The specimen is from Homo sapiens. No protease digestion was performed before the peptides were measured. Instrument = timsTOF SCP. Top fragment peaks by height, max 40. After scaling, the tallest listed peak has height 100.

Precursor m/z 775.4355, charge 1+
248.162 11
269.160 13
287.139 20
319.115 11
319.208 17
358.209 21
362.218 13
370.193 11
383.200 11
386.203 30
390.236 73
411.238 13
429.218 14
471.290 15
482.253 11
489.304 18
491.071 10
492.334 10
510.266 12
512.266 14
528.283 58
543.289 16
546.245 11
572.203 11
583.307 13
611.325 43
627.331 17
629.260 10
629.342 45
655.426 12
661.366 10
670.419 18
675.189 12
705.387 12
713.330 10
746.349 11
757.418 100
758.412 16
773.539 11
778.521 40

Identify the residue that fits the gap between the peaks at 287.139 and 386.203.
The two peaks differ by 99.064; this matches valine (V), residue mass 99.068.

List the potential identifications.
ASQVAATK
P(correct): 98%

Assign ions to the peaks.
248.162 (y2), 287.139 (b3), 319.208 (y3), 358.209 (a4), 386.203 (b4), 390.236 (y4), 471.290 (y5-H2O), 489.304 (y5), 510.266 (b6-H2O), 528.283 (b6), 611.325 (b7-H2O), 629.342 (b7), 757.418 (precursor-H2O), 758.412 (precursor-NH3)

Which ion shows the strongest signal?
Peak m/z 757.418 -> precursor-H2O: the whole peptide after loss of water.

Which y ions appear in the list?
y2, y3, y4 and y5.

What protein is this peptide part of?
Plectin (PLEC, Q15149), residues 2754 to 2761.